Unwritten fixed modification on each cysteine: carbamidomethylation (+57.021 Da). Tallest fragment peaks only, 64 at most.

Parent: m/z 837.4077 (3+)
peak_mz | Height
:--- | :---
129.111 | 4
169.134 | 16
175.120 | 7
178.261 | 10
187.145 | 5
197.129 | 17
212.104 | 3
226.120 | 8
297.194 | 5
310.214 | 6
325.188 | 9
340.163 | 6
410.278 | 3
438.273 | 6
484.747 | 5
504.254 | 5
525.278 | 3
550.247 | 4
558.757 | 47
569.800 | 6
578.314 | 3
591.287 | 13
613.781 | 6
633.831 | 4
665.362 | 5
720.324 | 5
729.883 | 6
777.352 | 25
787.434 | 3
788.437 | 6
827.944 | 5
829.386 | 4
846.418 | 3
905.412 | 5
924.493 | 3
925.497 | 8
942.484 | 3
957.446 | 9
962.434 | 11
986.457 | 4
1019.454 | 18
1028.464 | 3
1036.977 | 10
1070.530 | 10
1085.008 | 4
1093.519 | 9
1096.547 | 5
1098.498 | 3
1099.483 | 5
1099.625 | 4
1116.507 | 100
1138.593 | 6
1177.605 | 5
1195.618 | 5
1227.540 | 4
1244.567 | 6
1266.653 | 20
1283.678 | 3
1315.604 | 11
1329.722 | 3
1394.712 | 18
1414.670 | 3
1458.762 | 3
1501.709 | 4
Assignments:
* 175.120 = y1
* 504.254 = y5
* 591.287 = y6
* 720.324 = y7
* 777.352 = y8
* 905.412 = y9
* 962.434 = y10
* 1019.454 = y11
* 1116.507 = y12
* 558.757 = y12(2+)
* 1244.567 = y13
* 1315.604 = y14
* 1414.670 = y15
* 1501.709 = y16
* 1036.977 = y21(2+)
* 1093.519 = y22(2+)
* 226.120 = b3
* 325.188 = b4
* 438.273 = b5
* 1096.547 = b11
* 1195.618 = b12
* 1266.653 = b13
* 633.831 = b13(2+)
* 1394.712 = b14
* 1098.498 = y12-H2O
* 1099.483 = y12-NH3
* 550.247 = y12-NH3(2+)
* 1227.540 = y13-NH3
* 613.781 = y13-H2O(2+)
* 1028.464 = y21-NH3(2+)
* 1085.008 = y22-NH3(2+)
* 1177.605 = b12-H2O
* 297.194 = a4
* 410.278 = a5
* 169.134 = internal PV-CO
* 197.129 = internal PV
* 212.104 = internal PGG
* 310.214 = internal PVI
* 340.163 = internal QPGG
Top hit: GAPVIFDATHSVAQPGGQGESSGGQR (99%)
Modified residues: none
Monoisotopic mass: 2509.1946 Da
Error: +2.7 ppm
Bonds covered: 16 of 25
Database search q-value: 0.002
Order not shown by the fragments: G1-P3, F6-H10, S22-Q25

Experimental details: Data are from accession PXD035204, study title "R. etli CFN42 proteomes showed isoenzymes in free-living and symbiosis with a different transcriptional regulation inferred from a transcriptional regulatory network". In terms of species, the sample is from Rhizobium etli CFN 42. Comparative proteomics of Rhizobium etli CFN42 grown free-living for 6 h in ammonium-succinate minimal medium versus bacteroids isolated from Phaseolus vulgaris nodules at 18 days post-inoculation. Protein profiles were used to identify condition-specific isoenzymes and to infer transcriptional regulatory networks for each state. The sample: strain: CFN42; material: bacteroids from root nodules; setting: symbiosis with Phaseolus vulgaris; time: 18 days post-inoculation. Proteins were proteolysed with trypsin. MS instrument: LTQ | fragmentation: HCD.